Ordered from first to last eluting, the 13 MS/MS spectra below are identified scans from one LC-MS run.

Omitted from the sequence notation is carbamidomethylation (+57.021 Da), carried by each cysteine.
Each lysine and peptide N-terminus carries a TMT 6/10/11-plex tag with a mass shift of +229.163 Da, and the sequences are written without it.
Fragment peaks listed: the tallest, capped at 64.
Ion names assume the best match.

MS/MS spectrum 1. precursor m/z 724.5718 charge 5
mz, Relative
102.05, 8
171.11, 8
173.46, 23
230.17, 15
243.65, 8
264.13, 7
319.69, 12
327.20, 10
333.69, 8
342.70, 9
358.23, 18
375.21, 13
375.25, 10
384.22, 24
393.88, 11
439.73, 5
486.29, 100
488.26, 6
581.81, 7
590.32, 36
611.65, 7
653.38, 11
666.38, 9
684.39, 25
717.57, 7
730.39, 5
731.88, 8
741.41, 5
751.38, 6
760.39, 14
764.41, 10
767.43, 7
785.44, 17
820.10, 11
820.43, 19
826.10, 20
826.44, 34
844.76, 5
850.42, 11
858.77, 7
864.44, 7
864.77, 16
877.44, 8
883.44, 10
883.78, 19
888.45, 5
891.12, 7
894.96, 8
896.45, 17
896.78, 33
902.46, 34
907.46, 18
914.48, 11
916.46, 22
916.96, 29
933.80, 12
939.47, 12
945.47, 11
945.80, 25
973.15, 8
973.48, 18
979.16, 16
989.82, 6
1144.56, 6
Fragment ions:
y5	653.38
y5²⁺	327.20
y10²⁺	590.32
y10³⁺	393.88
y13²⁺ +PAD	731.88
y13³⁺	488.26
y14²⁺ +G	760.39
y17²⁺ +PSQ	916.46
y18³⁺ +K	730.39
y21³⁺ +GET	826.10
y22³⁺ +D	864.44
y23³⁺ +G	883.44
y24³⁺ +G	902.46
y25³⁺ +E	945.47
y26³⁺ +T	979.16
b1 +Q	358.23
b2 +Q	486.29
b4 +PT	684.39
b5 +T	785.44
b6 +E	914.48
y6-H2O	764.41
y10-NH3²⁺	581.81
y14-H2O²⁺	751.38
y17-H2O²⁺	907.46
b4-H2O	666.38
b5-H2O	767.43
Imm-E	102.05
cleaved tag	230.17
y21³⁺ iso1	826.44
y22³⁺ iso1	864.77
y23³⁺ iso1	883.78
y17²⁺ iso1	916.96
y25³⁺ iso1	945.80
Call: QQPTTEGGDGETKPSQGPADGSRPEPQRPR, probability 90%

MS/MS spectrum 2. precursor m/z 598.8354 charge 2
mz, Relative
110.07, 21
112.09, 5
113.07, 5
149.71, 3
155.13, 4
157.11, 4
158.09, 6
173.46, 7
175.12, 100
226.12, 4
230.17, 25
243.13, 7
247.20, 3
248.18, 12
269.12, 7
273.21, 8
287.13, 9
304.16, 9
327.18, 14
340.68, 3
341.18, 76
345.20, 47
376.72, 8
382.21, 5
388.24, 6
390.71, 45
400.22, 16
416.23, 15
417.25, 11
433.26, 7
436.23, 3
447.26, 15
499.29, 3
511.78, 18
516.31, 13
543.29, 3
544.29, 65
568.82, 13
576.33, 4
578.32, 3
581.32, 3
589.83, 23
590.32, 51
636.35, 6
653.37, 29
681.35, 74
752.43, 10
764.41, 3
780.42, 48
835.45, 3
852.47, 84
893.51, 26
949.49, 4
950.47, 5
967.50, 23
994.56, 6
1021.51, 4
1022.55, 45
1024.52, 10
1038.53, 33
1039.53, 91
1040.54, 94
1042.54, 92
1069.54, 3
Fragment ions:
y1 +R	175.12
y2 +E	304.16
y3 +L	417.25
y4 +V	516.31
y5 +H	653.37
y7 +AQ	852.47
b1 +D	345.20
b2 +A	416.23
b3 +Q	544.29
b4 +H	681.35
b4²⁺	341.18
b5 +V	780.42
b5²⁺	390.71
b6 +L	893.51
b6²⁺	447.26
b7 +E	1022.55
b7²⁺	511.78
y1-H2O	157.11
y1-NH3	158.09
y2-NH3	287.13
y3-NH3	400.22
y4-NH3	499.29
y5-NH3	636.35
y6-NH3	764.41
y7-NH3	835.45
a2	388.24
a5	752.43
p-H2O²⁺	589.83
p-NH3²⁺	590.32
LE internal	243.13
AQHV internal	436.23
Imm-H	110.07
Imm-R-NH3	112.09
cleaved tag	230.17
Call: DAQHVLER, probability 99%

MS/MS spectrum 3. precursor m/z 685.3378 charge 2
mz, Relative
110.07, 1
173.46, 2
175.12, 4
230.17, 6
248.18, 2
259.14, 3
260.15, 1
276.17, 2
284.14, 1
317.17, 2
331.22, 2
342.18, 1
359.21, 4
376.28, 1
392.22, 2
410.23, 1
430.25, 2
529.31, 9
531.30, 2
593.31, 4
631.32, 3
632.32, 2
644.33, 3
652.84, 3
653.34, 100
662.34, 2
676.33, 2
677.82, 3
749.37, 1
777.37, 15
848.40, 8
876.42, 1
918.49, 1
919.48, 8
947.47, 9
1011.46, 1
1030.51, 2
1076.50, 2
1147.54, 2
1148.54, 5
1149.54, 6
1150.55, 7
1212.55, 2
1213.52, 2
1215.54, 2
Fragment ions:
y1 +R	175.12
y2 +T	276.17
y5 +AVM(+15.99)	593.31
y9	1011.46
b1 +E	359.21
b2 +A	430.25
b3 +T	531.30
b4 +M	662.34
b5 +D	777.37
b6 +A	848.40
b7 +V	947.47
y2-NH3	259.14
y5-CH4SO	529.31
y8-CH4SO	876.42
b4-H2O	644.33
b8-CH4SO	1030.51
b8-H2O	1076.50
a1	331.22
a5	749.37
a7	919.48
p-CH4SO²⁺	653.34
p-H2O²⁺	676.33
cleaved tag	230.17
Call: EATMDAVM(+15.99)TR, probability 99%

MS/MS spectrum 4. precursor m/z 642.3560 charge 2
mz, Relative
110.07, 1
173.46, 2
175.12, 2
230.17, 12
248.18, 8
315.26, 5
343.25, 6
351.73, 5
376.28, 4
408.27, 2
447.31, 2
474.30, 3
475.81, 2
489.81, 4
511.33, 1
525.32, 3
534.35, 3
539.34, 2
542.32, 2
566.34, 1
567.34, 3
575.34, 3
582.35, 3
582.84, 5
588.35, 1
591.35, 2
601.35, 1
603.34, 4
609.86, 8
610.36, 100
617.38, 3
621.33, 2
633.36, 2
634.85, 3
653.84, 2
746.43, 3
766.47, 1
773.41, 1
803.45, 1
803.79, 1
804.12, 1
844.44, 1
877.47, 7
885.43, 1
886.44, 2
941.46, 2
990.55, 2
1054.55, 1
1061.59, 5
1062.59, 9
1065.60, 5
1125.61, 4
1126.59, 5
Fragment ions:
y1 +K	376.28
y2 +A	447.31
y3 +S	534.35
y6 +MEM(+15.99)	941.46
b1 +I	343.25
b2 +M	474.30
b3 +E	603.34
y4-CH4SO	617.38
y5-CH4SO	746.43
y6-CH4SO	877.47
b6-CH4SO	844.44
a1	315.26
a3	575.34
p-CH4SO²⁺	610.36
cleaved tag	230.17
Call: IMEM(+15.99)SAK, probability 90%

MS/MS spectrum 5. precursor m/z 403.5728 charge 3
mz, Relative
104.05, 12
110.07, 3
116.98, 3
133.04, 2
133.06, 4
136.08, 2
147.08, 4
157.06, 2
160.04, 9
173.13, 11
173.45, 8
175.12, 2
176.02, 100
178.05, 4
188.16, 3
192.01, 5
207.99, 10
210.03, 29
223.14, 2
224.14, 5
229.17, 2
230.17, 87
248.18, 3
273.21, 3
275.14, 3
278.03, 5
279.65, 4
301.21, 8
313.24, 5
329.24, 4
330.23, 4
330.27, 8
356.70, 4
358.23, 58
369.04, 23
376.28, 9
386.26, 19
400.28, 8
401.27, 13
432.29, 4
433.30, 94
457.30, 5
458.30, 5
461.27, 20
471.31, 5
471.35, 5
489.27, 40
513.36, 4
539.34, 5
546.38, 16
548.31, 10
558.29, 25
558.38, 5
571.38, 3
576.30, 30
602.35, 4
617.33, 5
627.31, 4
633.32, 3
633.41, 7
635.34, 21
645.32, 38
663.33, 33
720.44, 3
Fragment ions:
y2 +KG	433.30
y3 +L	546.38
y4 +S	633.41
y5 +S	720.44
b1 +A	301.21
b2 +G	358.23
b3 +M	489.27
b4 +S	576.30
b5 +S	663.33
b4-H2O	558.29
b5-H2O	645.32
a1	273.21
a2	330.23
a3	461.27
a4	548.31
a5	635.34
LK internal	471.35
SLK internal	558.38
Imm-M	104.05
cleaved tag	230.17
Call: AGMSSLKG, probability 99%

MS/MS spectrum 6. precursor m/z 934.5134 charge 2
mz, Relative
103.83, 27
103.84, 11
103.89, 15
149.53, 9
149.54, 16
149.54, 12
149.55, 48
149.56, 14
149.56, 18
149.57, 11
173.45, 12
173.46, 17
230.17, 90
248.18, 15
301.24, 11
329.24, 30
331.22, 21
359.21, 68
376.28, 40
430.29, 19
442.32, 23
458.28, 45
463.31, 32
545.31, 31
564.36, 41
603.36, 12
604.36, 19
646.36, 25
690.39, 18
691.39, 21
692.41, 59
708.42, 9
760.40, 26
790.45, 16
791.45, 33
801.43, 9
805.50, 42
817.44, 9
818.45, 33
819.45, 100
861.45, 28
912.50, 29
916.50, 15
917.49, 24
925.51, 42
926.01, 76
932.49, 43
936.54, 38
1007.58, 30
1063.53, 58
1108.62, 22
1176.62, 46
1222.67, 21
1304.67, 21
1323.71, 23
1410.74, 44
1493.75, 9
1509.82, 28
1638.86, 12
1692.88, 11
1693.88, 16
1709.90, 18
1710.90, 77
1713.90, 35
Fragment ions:
y1 +K	376.28
y2 +S	463.31
y3 +T	564.36
y4 +Q	692.41
y5 +I	805.50
y6 +M	936.54
y7 +A	1007.58
y8 +T	1108.62
y9 +N	1222.67
y10 +T	1323.71
y11 +S	1410.74
y12 +V	1509.82
b1 +E	359.21
b2 +V	458.28
b3 +S	545.31
b4 +T	646.36
b5 +N	760.40
b6 +T	861.45
b7 +A	932.49
b8 +M	1063.53
b9 +I	1176.62
b10 +Q	1304.67
a1	331.22
a2	430.29
p-H2O²⁺	925.51
p-NH3²⁺	926.01
cleaved tag	230.17
Call: EVSTNTAMIQTSK, probability 99%

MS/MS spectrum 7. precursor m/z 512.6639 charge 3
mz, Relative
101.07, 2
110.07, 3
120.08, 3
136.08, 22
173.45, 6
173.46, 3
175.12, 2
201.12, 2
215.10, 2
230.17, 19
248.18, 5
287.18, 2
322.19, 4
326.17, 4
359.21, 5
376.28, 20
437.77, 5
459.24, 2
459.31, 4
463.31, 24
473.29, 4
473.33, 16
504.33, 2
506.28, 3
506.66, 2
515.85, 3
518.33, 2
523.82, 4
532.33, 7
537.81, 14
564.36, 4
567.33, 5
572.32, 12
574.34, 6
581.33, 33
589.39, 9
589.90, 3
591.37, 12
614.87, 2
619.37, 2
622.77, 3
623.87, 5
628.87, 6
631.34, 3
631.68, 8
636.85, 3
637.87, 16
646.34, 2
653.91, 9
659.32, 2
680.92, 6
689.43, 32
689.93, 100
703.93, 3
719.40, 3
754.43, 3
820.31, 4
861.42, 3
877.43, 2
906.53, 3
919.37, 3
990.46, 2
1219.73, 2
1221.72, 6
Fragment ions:
y1 +K	376.28
y2 +P	473.33
y4²⁺ +SK	459.31
y5²⁺ +L	515.85
y6²⁺ +F	589.39
b1 +E	359.21
b2 +F	506.28
b3 +L	619.37
b5²⁺ +SK	532.33
b5-NH3²⁺	523.82
a3	591.37
p-H2O³⁺	506.66
Imm-F	120.08
cleaved tag	230.17
Call: EFLSKPK, probability 99%

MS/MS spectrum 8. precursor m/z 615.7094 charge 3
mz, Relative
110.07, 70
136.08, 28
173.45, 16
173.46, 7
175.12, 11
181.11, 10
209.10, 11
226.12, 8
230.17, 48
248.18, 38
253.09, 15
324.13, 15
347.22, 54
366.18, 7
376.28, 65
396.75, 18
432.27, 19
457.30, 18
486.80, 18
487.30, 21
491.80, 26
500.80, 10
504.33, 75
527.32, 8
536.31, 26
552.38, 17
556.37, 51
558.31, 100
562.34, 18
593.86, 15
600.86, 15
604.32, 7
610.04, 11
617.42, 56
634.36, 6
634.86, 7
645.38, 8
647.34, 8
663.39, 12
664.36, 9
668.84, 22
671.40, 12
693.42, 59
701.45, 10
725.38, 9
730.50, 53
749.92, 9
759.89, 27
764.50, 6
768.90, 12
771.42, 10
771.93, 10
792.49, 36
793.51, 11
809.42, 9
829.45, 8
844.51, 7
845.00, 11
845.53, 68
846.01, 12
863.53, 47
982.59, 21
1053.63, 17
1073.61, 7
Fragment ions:
y1 +K	376.28
y2 +Q	504.33
y3 +I	617.42
y4 +L	730.50
y5 +D	845.53
y6 +H	982.59
y6²⁺	491.80
y7 +A	1053.63
y7²⁺	527.32
y9²⁺ +HV	645.38
b2 +NL	457.30
b3 +V	556.37
b4 +H	693.42
b4²⁺	347.22
b5 +V	792.49
b5²⁺	396.75
b6 +A	863.53
b6²⁺	432.27
b7²⁺ +H	500.80
b8²⁺ +D	558.31
b10²⁺ +LI	671.40
y2-NH3	487.30
a5	764.50
p-NH3³⁺	610.04
AH-CO internal	181.11
AH internal	209.10
HD internal	253.09
AHD internal	324.13
HDL internal	366.18
Imm-H	110.07
cleaved tag	230.17
Call: NLVHVAHDLIQK, probability 99%

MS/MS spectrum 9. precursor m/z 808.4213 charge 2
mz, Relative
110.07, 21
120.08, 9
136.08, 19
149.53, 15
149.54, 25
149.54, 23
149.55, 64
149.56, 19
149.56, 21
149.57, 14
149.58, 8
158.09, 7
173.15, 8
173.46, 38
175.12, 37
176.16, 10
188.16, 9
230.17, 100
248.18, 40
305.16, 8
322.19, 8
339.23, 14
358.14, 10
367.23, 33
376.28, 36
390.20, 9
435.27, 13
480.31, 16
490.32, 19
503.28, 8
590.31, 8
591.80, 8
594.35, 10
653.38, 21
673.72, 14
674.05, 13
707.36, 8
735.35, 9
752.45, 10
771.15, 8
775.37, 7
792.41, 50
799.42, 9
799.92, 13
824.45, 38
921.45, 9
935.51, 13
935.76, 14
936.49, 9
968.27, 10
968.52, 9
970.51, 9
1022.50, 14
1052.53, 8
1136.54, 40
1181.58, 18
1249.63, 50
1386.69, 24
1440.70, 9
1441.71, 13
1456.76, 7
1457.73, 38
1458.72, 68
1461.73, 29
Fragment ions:
y1 +R	175.12
y2 +F	322.19
y3 +I	435.27
y6 +PME	792.41
y7 +E	921.45
y8 +T	1022.50
y9 +N	1136.54
y10 +L	1249.63
b1 +H	367.23
b2 +L	480.31
b3 +N	594.35
b5 +TE	824.45
b7 +PM	1052.53
b8 +E	1181.58
y1-NH3	158.09
y2-NH3	305.16
a1	339.23
p-H2O²⁺	799.42
p-NH3²⁺	799.92
EPM internal	358.14
EIF internal	390.20
Imm-H	110.07
Imm-F	120.08
cleaved tag	230.17
Call: HLNTEPMEIFR, probability 90%

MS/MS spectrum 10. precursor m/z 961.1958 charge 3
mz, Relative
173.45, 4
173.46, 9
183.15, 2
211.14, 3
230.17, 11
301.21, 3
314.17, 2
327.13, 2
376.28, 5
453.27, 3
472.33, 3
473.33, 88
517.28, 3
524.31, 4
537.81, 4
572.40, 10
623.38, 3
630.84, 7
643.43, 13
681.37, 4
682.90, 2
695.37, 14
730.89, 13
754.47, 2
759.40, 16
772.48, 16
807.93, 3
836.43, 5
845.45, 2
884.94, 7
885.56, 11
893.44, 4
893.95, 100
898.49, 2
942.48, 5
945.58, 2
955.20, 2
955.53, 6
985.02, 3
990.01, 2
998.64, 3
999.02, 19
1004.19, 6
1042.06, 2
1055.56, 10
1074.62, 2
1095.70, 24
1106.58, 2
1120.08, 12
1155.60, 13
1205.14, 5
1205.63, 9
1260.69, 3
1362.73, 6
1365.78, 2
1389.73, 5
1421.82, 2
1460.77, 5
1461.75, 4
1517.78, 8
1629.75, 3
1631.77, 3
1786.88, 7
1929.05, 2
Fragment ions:
y1 +K	376.28
y2 +P	473.33
y3 +V	572.40
y4 +A	643.43
y5 +E	772.48
y6 +L	885.56
y7 +L	998.64
y8 +P	1095.70
y11²⁺ +PGD	682.90
y12 +G	1421.82
b1 +A	301.21
b3 +SE	517.28
b5 +AK	945.58
b6 +E	1074.62
b6²⁺	537.81
b8 +GE	1260.69
b8²⁺	630.84
b9 +E	1389.73
b9²⁺	695.37
b10 +A	1460.77
b10²⁺	730.89
b11 +G	1517.78
b11²⁺	759.40
b12²⁺ +P	807.93
b13²⁺ +G	836.43
b14 +D	1786.88
b14²⁺	893.95
b15²⁺ +P	942.48
b16²⁺ +L	999.02
b17²⁺ +L	1055.56
b18²⁺ +E	1120.08
b19²⁺ +A	1155.60
b20²⁺ +V	1205.14
y5-H2O	754.47
b14-H2O²⁺	884.94
b16-H2O²⁺	990.01
p-H2O³⁺	955.20
p-NH3³⁺	955.53
PL-CO internal	183.15
PL internal	211.14
LEA internal	314.17
GPGD internal	327.13
PLLE internal	453.27
PLLEA internal	524.31
PLLEAV internal	623.38
cleaved tag	230.17
b20²⁺ iso1	1205.63
Call: ASEAKEGEEAGPGDPLLEAVPK, probability 99%

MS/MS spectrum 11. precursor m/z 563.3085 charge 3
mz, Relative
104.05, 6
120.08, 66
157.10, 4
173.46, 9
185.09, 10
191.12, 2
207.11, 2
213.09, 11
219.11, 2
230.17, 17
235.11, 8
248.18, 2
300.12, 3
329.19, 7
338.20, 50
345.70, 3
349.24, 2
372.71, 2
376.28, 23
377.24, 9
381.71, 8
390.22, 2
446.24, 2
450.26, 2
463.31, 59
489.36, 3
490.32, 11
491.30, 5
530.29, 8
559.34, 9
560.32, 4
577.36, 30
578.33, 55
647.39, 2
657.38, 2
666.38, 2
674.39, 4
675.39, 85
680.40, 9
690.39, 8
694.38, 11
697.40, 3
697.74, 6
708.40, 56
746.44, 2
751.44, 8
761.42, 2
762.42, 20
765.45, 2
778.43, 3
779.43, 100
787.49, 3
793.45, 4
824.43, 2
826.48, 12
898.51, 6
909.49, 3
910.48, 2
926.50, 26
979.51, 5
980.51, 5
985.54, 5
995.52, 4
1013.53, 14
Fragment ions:
y1 +K	376.28
y2 +S	463.31
y3 +D	578.33
y4 +P	675.39
y4²⁺	338.20
y5 +S	762.42
y5²⁺	381.71
y6 +F	909.49
b1 +F	377.24
b2 +I	490.32
b3 +S	577.36
b4 +M	708.40
b5 +A	779.43
b6 +F	926.50
b7 +S	1013.53
y4-H2O	657.38
y4-H2O²⁺	329.19
y5-H2O²⁺	372.71
y6-H2O²⁺	446.24
b3-H2O	559.34
b4-H2O	690.39
b5-H2O	761.42
b7-H2O	995.52
a1	349.24
a4	680.40
a5	751.44
a6	898.51
a7	985.54
SP-CO internal	157.10
SP internal	185.09
AF-CO internal	191.12
FS-CO internal	207.11
PD internal	213.09
AF internal	219.11
FS internal	235.11
SPD internal	300.12
Imm-M	104.05
Imm-F	120.08
cleaved tag	230.17
Call: FISMAFSPDSK, probability 99%

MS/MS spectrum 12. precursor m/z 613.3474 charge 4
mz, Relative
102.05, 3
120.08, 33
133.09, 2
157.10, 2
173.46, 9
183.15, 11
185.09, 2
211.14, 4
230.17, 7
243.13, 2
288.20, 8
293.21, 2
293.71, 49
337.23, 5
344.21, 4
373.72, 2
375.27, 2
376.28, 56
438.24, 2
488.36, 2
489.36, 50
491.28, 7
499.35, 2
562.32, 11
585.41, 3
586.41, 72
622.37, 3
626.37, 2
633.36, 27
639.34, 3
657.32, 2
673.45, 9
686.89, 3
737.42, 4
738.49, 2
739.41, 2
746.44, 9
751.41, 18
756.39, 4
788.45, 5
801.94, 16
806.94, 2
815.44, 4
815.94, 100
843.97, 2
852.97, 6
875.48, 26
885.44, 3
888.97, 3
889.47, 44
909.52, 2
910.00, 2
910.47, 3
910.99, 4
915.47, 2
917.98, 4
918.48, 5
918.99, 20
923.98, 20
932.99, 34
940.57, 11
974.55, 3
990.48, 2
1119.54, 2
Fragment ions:
y1 +K	376.28
y2 +L	489.36
y3 +P	586.41
y3²⁺	293.71
y4 +S	673.45
y4²⁺	337.23
y11²⁺	788.45
y12²⁺ +E	852.97
y13²⁺ +L	909.52
b1 +N	344.21
b2 +F	491.28
b3 +A	562.32
b4 +A	633.36
b5 +L	746.44
b6 +E	875.48
b7 +V	974.55
b9²⁺ +LR	622.37
b10²⁺ +E	686.89
b11²⁺ +E	751.41
b12²⁺ +E	815.94
b13²⁺ +F	889.47
b14²⁺ +S	932.99
y12-H2O²⁺	843.97
b12-H2O²⁺	806.94
b14-H2O²⁺	923.98
SP-CO internal	157.10
PL-CO internal	183.15
SP internal	185.09
PL internal	211.14
LE internal	243.13
Imm-E	102.05
Imm-F	120.08
cleaved tag	230.17
Call: NFAALEVLREEEFSPLK, probability 99%

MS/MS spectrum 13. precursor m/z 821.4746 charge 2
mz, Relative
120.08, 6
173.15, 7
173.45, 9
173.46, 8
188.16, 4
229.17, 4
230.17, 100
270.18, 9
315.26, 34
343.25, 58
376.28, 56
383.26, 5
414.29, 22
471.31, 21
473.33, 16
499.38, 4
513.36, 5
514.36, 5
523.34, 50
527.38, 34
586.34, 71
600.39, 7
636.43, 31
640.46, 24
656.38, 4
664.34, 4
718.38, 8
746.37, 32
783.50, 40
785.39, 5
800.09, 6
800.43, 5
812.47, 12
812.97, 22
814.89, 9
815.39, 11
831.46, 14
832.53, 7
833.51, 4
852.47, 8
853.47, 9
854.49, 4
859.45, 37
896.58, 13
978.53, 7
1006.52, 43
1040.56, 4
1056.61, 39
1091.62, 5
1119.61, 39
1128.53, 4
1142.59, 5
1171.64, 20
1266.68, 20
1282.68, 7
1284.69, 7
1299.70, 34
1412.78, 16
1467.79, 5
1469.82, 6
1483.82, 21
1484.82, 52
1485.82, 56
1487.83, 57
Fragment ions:
y1 +K	376.28
y2 +F	523.34
y3 +L	636.43
y4 +F	783.50
y5 +I	896.58
y6 +C	1056.61
y7 +D	1171.64
y8 +Q	1299.70
b1 +I	343.25
b2 +Q	471.31
b3 +D	586.34
b4 +C	746.37
b5 +I	859.45
b6 +F	1006.52
b7 +L	1119.61
b8 +F	1266.68
y8-NH3	1282.68
a1	315.26
a4	718.38
a5	831.46
a6	978.53
p-H2O²⁺	812.47
p-NH3²⁺	812.97
Imm-F	120.08
cleaved tag	230.17
Call: IQDCIFLFK, probability 99%

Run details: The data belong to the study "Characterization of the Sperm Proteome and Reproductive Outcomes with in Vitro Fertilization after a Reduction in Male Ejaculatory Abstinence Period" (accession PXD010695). The biological material was derived from Homo sapiens. Experimental condition: material: sperm from semen; clinical group: normal. Proteins were proteolysed with trypsin. The mass spectrometer used was Orbitrap Fusion, with HCD as the fragmentation method.